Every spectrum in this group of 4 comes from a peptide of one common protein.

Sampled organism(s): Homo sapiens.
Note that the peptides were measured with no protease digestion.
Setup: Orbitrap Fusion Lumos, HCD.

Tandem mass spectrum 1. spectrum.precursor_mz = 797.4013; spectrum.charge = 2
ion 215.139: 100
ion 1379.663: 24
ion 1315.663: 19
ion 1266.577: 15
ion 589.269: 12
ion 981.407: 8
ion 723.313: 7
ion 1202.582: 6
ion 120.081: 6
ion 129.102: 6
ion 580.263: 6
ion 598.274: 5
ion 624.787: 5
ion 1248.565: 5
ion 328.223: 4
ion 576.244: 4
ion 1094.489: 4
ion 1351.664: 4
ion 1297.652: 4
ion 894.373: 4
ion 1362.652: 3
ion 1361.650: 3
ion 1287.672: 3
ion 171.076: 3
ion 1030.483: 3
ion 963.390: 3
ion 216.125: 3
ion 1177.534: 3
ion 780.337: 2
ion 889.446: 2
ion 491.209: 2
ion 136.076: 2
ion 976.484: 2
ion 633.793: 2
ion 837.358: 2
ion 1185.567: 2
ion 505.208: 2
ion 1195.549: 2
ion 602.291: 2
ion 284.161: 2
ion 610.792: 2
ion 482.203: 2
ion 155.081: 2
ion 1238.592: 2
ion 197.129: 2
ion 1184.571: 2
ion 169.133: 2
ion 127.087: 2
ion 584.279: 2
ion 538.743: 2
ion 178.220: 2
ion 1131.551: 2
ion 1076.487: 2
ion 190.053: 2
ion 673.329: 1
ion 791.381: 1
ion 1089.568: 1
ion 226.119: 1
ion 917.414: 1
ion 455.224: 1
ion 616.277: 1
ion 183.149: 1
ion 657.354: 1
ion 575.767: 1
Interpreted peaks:
215.139,y(2) +PV
328.223,y(3) +L
505.208,b(4)
576.244,b(5) +A
723.313,b(6) +F
780.337,b(7) +G
837.358,b(8) +G
894.373,b(9) +G
981.407,b(10) +S
491.209,b(10) 2+
1094.489,b(11) +L
1195.549,b(12) +T
598.274,b(12) 2+
1266.577,b(13) +A
633.793,b(13) 2+
1379.663,b(14) +L
197.129,y(2)-H2O
917.414,b(10)-CH4SO
963.390,b(10)-H2O
482.203,b(10)-H2O 2+
1076.487,b(11)-H2O
538.743,b(11)-H2O 2+
1131.551,b(12)-CH4SO
1177.534,b(12)-H2O
589.269,b(12)-H2O 2+
1202.582,b(13)-CH4SO
1248.565,b(13)-H2O
624.787,b(13)-H2O 2+
1315.663,b(14)-CH4SO
1361.650,b(14)-H2O
1238.592,a(13)
1351.664,a(14)
120.081,imm. F
1362.652,b(14)-H2O iso1
Peptide matches:
1. KM(ox)NDAFGGGSLTALPV: confident

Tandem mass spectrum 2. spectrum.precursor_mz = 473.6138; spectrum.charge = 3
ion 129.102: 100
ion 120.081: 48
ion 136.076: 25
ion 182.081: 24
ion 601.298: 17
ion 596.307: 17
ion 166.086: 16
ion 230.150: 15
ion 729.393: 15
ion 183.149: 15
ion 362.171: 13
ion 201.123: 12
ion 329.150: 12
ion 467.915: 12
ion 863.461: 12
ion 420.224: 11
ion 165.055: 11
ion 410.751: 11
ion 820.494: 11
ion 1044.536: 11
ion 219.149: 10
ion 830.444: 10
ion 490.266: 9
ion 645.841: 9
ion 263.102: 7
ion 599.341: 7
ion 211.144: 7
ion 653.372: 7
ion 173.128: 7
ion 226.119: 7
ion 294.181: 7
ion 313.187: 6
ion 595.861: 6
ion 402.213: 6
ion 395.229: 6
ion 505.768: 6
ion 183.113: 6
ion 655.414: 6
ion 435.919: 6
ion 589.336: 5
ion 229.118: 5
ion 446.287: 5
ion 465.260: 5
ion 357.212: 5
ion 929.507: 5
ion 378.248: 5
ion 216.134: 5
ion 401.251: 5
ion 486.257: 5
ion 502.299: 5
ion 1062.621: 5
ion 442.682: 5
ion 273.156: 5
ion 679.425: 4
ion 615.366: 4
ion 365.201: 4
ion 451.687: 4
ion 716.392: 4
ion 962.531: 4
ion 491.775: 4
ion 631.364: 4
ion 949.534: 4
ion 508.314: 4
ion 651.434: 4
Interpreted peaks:
166.086,y(1) +F
294.181,y(2) +K
395.229,y(3) +T
508.314,y(4) +I
820.494,y(7) +PSK
410.751,y(7) 2+
949.534,y(8) +E
1062.621,y(9) +L
595.861,y(10) 2+ +K
653.372,y(11) 2+ +D
435.919,y(11) 3+
229.118,b(2) +LD
357.212,b(3) +K
599.341,b(5) +LE
201.123,a(2)
313.187,PSK internal
486.257,DKLE internal
655.414,PSKITK internal
120.081,imm. F
Peptide matches:
1. LDKLEPSKITKF: confident
Probably mixed in: KVFDVTKGSKFY (3+), giving y(1) 182.081, y(2) 329.150, b(4) 490.266, b(5) 589.336, y(5) 601.298, y(6) 729.393, y(7) 830.444, y(8) 929.507, b(9) 962.531, y(9) 1044.536

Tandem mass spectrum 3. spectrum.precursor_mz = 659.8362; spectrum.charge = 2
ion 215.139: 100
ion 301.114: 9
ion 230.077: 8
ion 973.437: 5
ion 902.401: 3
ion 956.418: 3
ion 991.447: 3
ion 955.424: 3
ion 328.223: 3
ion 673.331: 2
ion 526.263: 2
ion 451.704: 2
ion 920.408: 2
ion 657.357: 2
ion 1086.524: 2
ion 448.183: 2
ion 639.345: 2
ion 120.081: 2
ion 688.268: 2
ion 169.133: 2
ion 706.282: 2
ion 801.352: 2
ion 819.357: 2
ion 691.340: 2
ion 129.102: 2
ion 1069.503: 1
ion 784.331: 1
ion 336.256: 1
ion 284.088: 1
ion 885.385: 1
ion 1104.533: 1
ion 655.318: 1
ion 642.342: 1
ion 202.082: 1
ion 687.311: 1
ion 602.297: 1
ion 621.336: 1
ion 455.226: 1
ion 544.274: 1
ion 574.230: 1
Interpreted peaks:
215.139,y(2) +PV
328.223,y(3) +L
230.077,b(2) +ND
301.114,b(3) +A
448.183,b(4) +F
706.282,b(8)
819.357,b(9) +L
920.408,b(10) +T
991.447,b(11) +A
1104.533,b(12) +L
284.088,b(3)-NH3
688.268,b(8)-H2O
801.352,b(9)-H2O
902.401,b(10)-H2O
973.437,b(11)-H2O
1086.524,b(12)-H2O
202.082,a(2)
120.081,imm. F
Peptide matches:
1. NDAFGGGSLTALPV: confident

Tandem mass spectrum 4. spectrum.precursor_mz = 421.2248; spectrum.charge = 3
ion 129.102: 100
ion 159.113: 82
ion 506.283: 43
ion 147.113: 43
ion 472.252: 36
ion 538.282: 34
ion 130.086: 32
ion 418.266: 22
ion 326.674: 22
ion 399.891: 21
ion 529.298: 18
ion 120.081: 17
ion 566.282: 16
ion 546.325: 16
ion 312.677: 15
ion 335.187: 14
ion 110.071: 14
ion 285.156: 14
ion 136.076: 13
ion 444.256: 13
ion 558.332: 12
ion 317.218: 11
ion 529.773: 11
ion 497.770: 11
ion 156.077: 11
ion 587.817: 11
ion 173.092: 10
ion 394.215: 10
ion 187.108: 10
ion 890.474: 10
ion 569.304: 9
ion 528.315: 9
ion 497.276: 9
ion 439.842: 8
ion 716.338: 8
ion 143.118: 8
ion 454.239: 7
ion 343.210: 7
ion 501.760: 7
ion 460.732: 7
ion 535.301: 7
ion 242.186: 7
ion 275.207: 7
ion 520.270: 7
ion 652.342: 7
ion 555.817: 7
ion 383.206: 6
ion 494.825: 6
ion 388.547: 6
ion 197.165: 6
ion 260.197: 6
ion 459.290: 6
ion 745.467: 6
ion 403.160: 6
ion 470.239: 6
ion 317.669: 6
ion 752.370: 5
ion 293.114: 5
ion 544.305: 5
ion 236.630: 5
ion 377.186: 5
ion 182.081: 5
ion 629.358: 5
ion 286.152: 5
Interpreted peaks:
147.113,y(1) +K
260.197,y(2) +I
317.218,y(3) +G
159.113,y(3) 2+
418.266,y(4) +T
546.325,y(5) +Q
538.282,y(9) 2+
587.817,y(10) 2+ +V
187.108,b(2) +SV
343.210,b(3) +R
472.252,b(4) +E
236.630,b(4) 2+
569.304,b(5) +P
285.156,b(5) 2+
716.338,b(6) +M(ox)
129.102,y(1)-H2O
130.086,y(1)-NH3
242.186,y(2)-H2O
528.315,y(5)-H2O
529.298,y(5)-NH3
629.358,y(6)-CH4SO
506.283,y(9)-CH4SO 2+
529.773,y(9)-NH3 2+
555.817,y(10)-CH4SO 2+
454.239,b(4)-H2O
652.342,b(6)-CH4SO
444.256,a(4)
399.891,precursor-CH4SO 3+
286.152,RE internal
383.206,REP internal
Peptide matches:
1. SVREPM(ox)QTGIK: confident

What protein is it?
ATP synthase F(1) complex subunit alpha, mitochondrial (ATP5F1A, P25705).

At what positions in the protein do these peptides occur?
SVREPMQTGIK (184-194), KMNDAFGGGSLTALPV (354-369), NDAFGGGSLTALPV (356-369), LDKLEPSKITKF (496-507).

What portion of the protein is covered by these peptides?
covered=39; length=553 residues; coverage=7%